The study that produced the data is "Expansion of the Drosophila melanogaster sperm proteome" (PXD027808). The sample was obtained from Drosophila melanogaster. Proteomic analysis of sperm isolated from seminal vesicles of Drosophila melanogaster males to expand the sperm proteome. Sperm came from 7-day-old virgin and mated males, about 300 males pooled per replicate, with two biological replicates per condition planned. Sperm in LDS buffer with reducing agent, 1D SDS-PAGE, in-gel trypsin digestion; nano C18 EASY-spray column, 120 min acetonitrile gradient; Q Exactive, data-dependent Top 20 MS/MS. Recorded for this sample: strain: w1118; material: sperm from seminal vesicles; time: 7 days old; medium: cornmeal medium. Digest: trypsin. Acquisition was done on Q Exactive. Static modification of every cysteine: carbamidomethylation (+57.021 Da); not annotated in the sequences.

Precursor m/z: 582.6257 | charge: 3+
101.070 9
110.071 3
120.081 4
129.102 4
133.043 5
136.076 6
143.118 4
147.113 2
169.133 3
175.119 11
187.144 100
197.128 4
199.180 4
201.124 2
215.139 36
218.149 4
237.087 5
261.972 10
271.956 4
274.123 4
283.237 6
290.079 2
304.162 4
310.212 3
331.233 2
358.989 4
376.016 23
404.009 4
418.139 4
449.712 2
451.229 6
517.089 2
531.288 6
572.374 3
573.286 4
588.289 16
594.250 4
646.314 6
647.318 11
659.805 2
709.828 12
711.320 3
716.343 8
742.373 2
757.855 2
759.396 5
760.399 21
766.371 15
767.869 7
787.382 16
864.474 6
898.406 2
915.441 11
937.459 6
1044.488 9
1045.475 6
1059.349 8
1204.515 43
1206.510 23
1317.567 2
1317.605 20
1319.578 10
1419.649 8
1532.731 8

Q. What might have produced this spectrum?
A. TILTICEQAQHFER
Reliability: near certain

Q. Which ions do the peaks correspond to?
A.
- 101.07: Imm-Q
- 110.07: Imm-H
- 120.08: Imm-F
- 133.04: Imm-C(cam)
- 175.12: y_1
- 187.14: a_2
- 197.13: b_2-H2O
- 215.14: b_2
- 274.12: int. IC
- 290.08: int. CE
- 304.16: y_2
- 310.21: b_3-H2O
- 418.14: int. CEQ
- 449.71: y_7-NH3^2+
- 451.23: y_3
- 588.29: y_4
- 594.25: y_9-NH3^2+
- 709.83: y_11^2+
- 716.34: y_5
- 757.86: y_12-NH3^2+
- 766.37: y_12^2+
- 787.38: y_6
- 915.44: y_7
- 1044.49: y_8
- 1204.52: y_9
- 1317.61: y_10